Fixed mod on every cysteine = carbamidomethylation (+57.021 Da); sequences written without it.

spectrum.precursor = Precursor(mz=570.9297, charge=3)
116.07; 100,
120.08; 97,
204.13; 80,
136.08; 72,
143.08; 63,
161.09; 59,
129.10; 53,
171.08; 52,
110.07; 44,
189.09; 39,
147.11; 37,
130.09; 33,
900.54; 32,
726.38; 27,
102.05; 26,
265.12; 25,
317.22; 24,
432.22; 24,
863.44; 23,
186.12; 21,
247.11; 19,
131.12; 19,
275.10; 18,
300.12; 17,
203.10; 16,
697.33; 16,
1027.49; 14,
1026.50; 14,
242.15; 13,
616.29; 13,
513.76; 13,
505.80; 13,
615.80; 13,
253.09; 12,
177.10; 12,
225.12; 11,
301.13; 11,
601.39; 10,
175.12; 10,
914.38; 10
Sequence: STEYGFYHDFFLGK 99%
Elemental formula: C83H107N17O23
Precursor error: -3.1 ppm
Explained intensity: 68%
Cleavages seen: 9 of 13
Protein: Threonine--tRNA ligase, mitochondrial (TARS2, Q9BW92)
Taxon: Homo sapiens
Measured neutral mass: 1709.767 Da
Order not fixed by the main ion series: S1-T2, G5-F6, D9-F11
Fragment annotation:
- y1, 147.11
- y2, 204.13
- y3, 317.22
- y6, 726.38
- y7, 863.44
- y7++, 432.22
- y8, 1026.50
- y8++, 513.76
- y10++, 615.80
- y11++, 697.33
- b2, 189.09
- y1-H2O, 129.10
- y1-NH3, 130.09
- y2-H2O, 186.12
- b2-H2O, 171.08
- b3-H2O, 300.12
- a2, 161.09
- internal HD, 253.09
- internal YH, 301.13
- Imm-E, 102.05
- Imm-H, 110.07
- Imm-F, 120.08
- Imm-Y, 136.08
- y10++ 13C, 616.29

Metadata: Sample origin: Homo sapiens. Sample conditions: run type: fraction series; strain: MHCC97H; material: cells; health: hepatocellular carcinoma; method: Q Exactive, data-dependent LC-MS/MS. Fragmentation technique: HCD.